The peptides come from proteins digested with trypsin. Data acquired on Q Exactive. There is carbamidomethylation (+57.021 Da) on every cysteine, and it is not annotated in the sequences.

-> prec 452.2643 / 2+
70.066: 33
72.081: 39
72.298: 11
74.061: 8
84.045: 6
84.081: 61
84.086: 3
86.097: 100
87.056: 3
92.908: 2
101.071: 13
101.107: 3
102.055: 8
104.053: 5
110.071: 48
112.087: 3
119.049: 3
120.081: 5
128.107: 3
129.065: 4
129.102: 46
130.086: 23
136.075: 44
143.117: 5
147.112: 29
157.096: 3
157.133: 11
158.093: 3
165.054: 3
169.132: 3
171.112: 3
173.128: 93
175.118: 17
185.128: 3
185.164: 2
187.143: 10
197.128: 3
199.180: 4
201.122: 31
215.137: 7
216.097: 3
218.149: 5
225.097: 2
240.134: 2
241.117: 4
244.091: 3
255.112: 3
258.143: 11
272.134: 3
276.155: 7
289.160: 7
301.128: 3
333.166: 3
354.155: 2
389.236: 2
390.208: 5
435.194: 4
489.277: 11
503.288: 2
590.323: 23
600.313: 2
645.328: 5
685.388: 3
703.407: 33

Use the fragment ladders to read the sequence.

The precursor, m/z 452.2643 with charge state 2+, has neutral mass 902.514 Da.

The y series is read from the C-terminus and starts from water plus a proton (19.018):
y1 175.118: +156.100 = R
y2 289.160: +114.042 = N
y3 390.208: +101.048 = T
y4 489.277: +99.069 = V
y5 590.323: +101.046 = T
y6 703.407: +113.084 = L/I
Gap from the last y ion to MH+: 200.11 = a gap consistent with L/I + S, or T + V

From these steps alone: [200.11 Da]LTVTNR. L stands for leucine or isoleucine, which have the same mass.

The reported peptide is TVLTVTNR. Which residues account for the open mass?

200.11 = TV (calculated 200.116)
Calculated mass 902.519 Da; observed 902.514 Da.

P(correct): 99%
Annotation:
72.081	Imm-V
74.061	a(1)
86.097	Imm-L/I
87.056	Imm-N
112.087	Imm-R-NH3
158.093	y(1)-NH3
173.128	a(2)
175.118	y(1)
187.143	int. LT-CO
197.128	int. LT-H2O
201.122	b(2)
215.137	int. LT
216.097	int. TN
272.134	y(2)-NH3
289.160	y(2)
390.208	y(3)
489.277	y(4)
590.323	y(5)
703.407	y(6)